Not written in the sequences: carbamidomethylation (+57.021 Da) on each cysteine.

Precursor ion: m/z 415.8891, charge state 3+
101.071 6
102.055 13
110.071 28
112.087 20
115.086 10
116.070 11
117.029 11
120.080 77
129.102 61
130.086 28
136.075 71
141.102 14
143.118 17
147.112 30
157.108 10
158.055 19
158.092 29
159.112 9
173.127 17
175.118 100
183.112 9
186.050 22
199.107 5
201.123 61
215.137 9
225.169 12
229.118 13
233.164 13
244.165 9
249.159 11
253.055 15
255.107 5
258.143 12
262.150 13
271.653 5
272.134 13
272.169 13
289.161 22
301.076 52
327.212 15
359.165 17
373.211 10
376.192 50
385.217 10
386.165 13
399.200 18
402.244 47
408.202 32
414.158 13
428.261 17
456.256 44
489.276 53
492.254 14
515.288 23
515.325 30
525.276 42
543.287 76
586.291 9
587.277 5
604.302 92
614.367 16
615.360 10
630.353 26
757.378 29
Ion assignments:
175.118: y1 +R
262.150: y2 +S
376.192: y3 +N
489.276: y4 +L
604.302: y5 +D
327.212: b3 +RLG
456.256: b4 +E
543.287: b5 +S
757.378: b7 +VD
157.108: y1-H2O
158.092: y1-NH3
359.165: y3-NH3
586.291: y5-H2O
587.277: y5-NH3
525.276: b5-H2O
428.261: a4
515.288: a5
102.055: E immonium
112.087: R-NH3 immonium
Call: RLGESVDLNSR 99%
PTMs: none
Calculated monoisotopic mass: 1244.6473 Da
Matched intensity: 41%
Protein's organism: Mus musculus
Precursor neutral mass: 1244.645 Da
Cleavage: one end was not made by the enzyme

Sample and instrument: The biological material was derived from Mus musculus. Protease used: trypsin. The instrument was Q Exactive HF, and the fragmentation method was HCD.